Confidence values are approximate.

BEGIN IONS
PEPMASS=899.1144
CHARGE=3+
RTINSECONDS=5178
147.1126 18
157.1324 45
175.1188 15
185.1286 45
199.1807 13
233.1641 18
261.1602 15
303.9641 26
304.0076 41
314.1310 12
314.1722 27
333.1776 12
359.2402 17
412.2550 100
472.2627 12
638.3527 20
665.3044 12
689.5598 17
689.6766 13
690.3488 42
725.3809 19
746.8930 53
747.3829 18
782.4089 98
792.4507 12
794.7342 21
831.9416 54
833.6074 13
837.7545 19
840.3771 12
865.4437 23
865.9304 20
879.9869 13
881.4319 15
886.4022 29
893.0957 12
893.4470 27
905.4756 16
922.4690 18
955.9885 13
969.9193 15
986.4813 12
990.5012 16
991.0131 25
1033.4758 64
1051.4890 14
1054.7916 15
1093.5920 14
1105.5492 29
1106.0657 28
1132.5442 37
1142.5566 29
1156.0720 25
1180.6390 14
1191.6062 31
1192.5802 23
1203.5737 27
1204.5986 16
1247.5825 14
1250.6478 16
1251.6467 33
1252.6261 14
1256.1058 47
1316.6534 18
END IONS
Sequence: unassigned

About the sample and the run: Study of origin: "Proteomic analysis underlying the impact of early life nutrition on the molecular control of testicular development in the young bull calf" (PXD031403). The material is from Bos taurus. Conditions of this sample: material: testes parenchyma. Peptides were produced with trypsin as the protease. Instrument: Q Exactive, HCD.